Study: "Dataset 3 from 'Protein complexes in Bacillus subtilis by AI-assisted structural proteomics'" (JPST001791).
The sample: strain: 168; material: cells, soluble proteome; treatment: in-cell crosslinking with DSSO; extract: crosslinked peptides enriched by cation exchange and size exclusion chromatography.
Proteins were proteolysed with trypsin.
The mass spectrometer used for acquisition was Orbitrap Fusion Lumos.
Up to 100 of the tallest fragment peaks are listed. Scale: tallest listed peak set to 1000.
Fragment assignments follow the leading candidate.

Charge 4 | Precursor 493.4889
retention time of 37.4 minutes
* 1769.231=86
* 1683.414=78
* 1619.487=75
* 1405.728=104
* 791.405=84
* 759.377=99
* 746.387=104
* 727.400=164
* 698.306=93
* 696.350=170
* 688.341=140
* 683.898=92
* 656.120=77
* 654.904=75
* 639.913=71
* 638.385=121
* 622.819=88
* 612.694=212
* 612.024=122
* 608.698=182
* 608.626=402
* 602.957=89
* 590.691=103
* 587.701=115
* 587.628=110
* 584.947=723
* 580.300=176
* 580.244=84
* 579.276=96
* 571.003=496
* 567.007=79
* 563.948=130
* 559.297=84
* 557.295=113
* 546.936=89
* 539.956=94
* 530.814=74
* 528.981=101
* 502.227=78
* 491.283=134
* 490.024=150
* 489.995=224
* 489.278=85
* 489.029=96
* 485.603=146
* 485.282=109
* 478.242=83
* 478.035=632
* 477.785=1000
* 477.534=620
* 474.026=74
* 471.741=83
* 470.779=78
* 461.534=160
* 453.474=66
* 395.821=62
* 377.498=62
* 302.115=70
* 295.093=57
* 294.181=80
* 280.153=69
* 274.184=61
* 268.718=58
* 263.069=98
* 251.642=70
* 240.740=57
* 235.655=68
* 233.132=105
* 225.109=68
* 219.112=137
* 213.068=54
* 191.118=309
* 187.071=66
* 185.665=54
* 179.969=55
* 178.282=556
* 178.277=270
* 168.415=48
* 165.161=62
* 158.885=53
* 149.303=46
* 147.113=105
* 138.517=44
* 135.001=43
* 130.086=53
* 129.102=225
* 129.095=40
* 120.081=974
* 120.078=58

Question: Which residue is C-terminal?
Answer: Lysine (K).

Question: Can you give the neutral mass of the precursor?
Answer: 1969.926 Da; that is (m/z − 1.00728) times 4.

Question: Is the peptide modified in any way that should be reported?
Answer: Yes, list oxidation on M4.

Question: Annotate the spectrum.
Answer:
147.11  y1
294.18  y2
251.64  y4^2+
559.30  y5
280.15  y5^2+
688.34  y6
759.38  y7
502.23  y9^2+
622.82  y11^2+
696.35  y12^2+
584.95  y15^3+
608.63  y16^3+
219.11  b2
580.24  b5
129.10  y1-18
130.09  y1-17
791.41  b7-64
698.31  b12-17^2+
191.12  a2
120.08  immonium F

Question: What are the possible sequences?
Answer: FADM[+15.9949]VFKIDEAEGHAFK (very high)

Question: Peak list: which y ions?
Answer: y1, y2, y4, y5, y6, y7, y9, y11, y12, y15 and y16.

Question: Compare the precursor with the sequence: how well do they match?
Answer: The calculated m/z equals 493.4884; accordingly, the error equals +1.1 ppm.